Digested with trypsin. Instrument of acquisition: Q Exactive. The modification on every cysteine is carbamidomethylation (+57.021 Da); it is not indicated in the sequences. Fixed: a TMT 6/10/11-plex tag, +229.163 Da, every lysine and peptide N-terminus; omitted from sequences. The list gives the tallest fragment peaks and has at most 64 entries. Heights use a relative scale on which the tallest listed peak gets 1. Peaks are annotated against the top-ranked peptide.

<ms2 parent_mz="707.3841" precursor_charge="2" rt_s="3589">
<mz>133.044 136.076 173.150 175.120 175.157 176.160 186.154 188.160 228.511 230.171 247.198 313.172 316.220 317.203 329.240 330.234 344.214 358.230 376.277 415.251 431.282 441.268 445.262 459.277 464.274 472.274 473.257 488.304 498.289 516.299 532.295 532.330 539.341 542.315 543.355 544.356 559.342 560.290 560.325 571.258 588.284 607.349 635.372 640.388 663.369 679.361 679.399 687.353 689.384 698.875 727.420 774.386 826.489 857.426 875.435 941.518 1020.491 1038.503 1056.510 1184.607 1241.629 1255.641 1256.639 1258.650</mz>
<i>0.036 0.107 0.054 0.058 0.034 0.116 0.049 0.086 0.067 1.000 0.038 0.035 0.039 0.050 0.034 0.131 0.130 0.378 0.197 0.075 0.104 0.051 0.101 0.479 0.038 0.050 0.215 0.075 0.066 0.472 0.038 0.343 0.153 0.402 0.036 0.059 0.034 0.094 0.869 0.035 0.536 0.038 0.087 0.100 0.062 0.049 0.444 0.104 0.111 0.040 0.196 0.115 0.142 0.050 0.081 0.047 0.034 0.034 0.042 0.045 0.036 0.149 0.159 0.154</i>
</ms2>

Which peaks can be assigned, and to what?
136.08 = imm(Y), 230.17 = cleaved tag, 316.22 = a1, 344.21 = b1, 376.28 = y1, 445.26 = a2, 473.26 = b2, 539.34 = y2, 560.29 = a3, 571.26 = b3-NH3, 588.28 = b3, 640.39 = y3, 687.35 = b4, 698.88 = p-NH3++, 727.42 = y4, 774.39 = b5, 826.49 = y5, 857.43 = b6-H2O, 875.44 = b6, 941.52 = y6, 1020.49 = b7-H2O, 1038.50 = b7

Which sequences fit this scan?
NEDVSTYK (prob. 0.99)

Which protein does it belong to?
Protein DOP1 (DOP1, Q03921), residues 872 to 879.

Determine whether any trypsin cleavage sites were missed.
It has none.

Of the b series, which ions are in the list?
b1, b2, b3, b4, b5, b6 and b7.

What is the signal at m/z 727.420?
It is y4 at m/z 727.420: the last 4 residues (STYK), charge 1+.